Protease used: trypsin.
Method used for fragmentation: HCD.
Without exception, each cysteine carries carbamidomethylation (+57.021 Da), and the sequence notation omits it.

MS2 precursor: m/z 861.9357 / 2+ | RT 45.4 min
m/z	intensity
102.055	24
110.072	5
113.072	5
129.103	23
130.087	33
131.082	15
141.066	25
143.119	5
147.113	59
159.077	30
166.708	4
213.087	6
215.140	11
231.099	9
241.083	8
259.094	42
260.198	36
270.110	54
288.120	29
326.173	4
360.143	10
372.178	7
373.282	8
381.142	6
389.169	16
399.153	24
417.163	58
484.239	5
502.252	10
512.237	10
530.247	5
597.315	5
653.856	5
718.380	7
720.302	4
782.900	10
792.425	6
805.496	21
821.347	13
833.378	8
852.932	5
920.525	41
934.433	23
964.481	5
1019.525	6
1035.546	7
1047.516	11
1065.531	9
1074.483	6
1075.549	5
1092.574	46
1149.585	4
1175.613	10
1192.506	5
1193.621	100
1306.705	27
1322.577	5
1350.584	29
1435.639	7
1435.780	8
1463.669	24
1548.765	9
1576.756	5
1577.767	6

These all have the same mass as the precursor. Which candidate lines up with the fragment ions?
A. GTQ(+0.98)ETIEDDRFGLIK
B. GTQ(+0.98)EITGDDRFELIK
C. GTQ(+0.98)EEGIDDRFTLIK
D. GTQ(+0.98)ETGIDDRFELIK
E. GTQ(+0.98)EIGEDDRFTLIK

B
Totals of matched b and y ions: 14 for A, 21 for B, 13 for C, 17 for D and 16 for E.

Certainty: 99%
Annotated peaks:
y10	1193.62
y1	147.11
b4	417.16
b3-H2O	270.11
y9	1092.57
internal-Q(+0.98)E	259.09
y7	920.53
y2	260.20
y1-NH3	130.09
b2	159.08
b12	1350.58
b3	288.12
y11	1306.71
b2-H2O	141.07
b4-H2O	399.15
b13	1463.67
immonium E	102.06
y1-H2O	129.10
y6	805.50
a4	389.17
a2	131.08
internal-IT	215.14
y10-H2O	1175.61
y13^2	782.90
b5-H2O	512.24
a5	502.25
internal-TQ(+0.98)E	360.14
a14	1548.77
internal-TQ(+0.98)	231.10
y3	373.28
internal-Q(+0.98)E-H2O	241.08
internal-Q(+0.98)EI	372.18
y8	1035.55
y12^2	718.38
b10	1074.48
b14 13C	1577.77
internal-TQ(+0.98)-H2O	213.09
y9-NH3	1075.55
parent-H2O^2	852.93
b5	530.25
y11^2	653.86
y10^2	597.32
b14	1576.76